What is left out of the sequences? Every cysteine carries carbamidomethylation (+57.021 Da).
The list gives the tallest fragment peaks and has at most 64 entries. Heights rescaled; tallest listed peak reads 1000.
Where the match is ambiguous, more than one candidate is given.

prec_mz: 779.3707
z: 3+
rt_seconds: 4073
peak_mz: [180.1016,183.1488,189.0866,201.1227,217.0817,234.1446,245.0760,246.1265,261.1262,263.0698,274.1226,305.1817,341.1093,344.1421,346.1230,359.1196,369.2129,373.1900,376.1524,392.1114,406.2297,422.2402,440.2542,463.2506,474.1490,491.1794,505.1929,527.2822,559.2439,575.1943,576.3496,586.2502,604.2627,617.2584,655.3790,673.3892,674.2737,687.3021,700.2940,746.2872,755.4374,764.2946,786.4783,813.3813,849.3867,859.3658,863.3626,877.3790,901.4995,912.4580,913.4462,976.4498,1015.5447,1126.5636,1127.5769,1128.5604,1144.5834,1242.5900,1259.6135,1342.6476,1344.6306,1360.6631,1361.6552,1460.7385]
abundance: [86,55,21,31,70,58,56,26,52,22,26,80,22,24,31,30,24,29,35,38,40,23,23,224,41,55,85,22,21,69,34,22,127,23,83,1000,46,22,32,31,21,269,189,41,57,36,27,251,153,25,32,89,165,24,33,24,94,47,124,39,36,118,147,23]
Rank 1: LM(ox)DEVCIVTDENDLPIGTASK
Match confidence: confident
Modifications: oxidation on M2
Elemental formula: C97H162N24O38S2
Calculated monoisotopic mass: 2335.0923 Da
Intensity explained: 88%
Cleavages seen: 17 of 20
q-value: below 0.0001
From protein: isopentenyl-diphosphate Delta-isomerase (SMACR_04800, A0A8S9A3L4)
Position in protein: 42-62
Protein's organism: Sordaria macrospora
Neutral mass: 2335.090 Da
Residues the ladder does not order: L1-M2, P15-I16, S20-K21
Annotated peaks:
y2 234.1446
y3 305.1817
y4 406.2297
y5 463.2506
y7 673.3892
y8 786.4783
y9 901.4995
y10 1015.5447
y11 1144.5834
y12 1259.6135
y13 1360.6631
b2 261.1262
b3 376.1524
b4 505.1929
b5 604.2627
b6 764.2946
b7 877.3790
b8 976.4498
y7-H2O 655.3790
y11-H2O 1126.5636
y12-NH3 1242.5900
y13-H2O 1342.6476
b5-H2O 586.2502
b6-CH4SO 700.2940
b6-H2O 746.2872
b7-CH4SO 813.3813
b7-H2O 859.3658
a7 849.3867
internal TD-CO 189.0866
internal VT 201.1227
internal TD 217.0817
internal DE 245.0760
internal CI-CO 246.1265
internal M(ox)D 263.0698
internal CI 274.1226
internal DEN-H2O 341.1093
internal DEV 344.1421
internal TDE 346.1230
internal DEN 359.1196
internal PIGT 369.2129
internal VCI 373.1900
internal M(ox)DE 392.1114
internal DEND 474.1490
internal M(ox)DEV 491.1794
internal PIGTAS 527.2822
y11-H2O 13C 1127.5769
y13 13C 1361.6552

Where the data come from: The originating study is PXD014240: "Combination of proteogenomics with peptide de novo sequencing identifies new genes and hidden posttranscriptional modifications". Organism of origin: Sordaria macrospora. The sample: strain: R19027 (wild type); genotype: wild type; genome: PRJNA391581; material: mycelium; time: 7 days; medium: BMM liquid medium; method: trypsin digestion, pH 8. The digest was prepared with trypsin.